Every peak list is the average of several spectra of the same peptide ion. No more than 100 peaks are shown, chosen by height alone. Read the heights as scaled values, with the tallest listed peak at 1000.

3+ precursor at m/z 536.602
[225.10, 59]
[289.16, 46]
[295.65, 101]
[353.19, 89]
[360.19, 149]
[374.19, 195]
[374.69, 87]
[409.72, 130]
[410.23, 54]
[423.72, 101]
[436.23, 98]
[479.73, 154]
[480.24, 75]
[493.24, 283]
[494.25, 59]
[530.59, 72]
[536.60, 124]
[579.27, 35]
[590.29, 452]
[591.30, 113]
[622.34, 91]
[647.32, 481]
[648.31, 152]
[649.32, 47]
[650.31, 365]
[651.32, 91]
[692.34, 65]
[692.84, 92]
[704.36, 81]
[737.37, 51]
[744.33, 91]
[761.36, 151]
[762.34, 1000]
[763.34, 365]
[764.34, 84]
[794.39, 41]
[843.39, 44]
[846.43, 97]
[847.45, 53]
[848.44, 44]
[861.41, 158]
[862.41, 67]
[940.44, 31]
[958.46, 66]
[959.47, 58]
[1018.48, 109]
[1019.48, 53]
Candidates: {"SHKPEAPVN(+0.98)GPGFGGR": "99%"}
Elemental formula: C70H106N22O22
Order not shown by the fragments: S1-H2, P4-E5, G14-R16
Interpreted peaks: y3 +GGR at 289.16, y4 +F at 436.23, y5 +G at 493.24, y6 +P at 590.29, y6²⁺ at 295.65, y7 +G at 647.32, y8 +N(+0.98) at 762.34, y9 +V at 861.41, y10 +P at 958.46, y10²⁺ at 479.73, y14²⁺ at 692.34, b2 +SH at 225.10, b3 +K at 353.19, b5 +PE at 579.27, b6 +A at 650.31, b7²⁺ +P at 374.19, b8 +V at 846.43, b8²⁺ at 423.72, b10 +N(+0.98)G at 1018.48, precursor-H2O³⁺ at 530.59, precursor³⁺ at 536.60, internal PEAPV at 494.25, b7²⁺ 13C at 374.69, y10²⁺ 13C at 480.24, y6 13C at 591.30, y7 13C at 648.31, y7 13C2 at 649.32, b6 13C at 651.32, y14²⁺ 13C at 692.84, y8 13C at 763.34, y8 13C2 at 764.34, b8 13C at 847.45, b8 13C2 at 848.44, y9 13C at 862.41, y10 13C at 959.47, b10 13C at 1019.48

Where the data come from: The sample was obtained from Zea mays. The technique used to fragment the peptides was CID.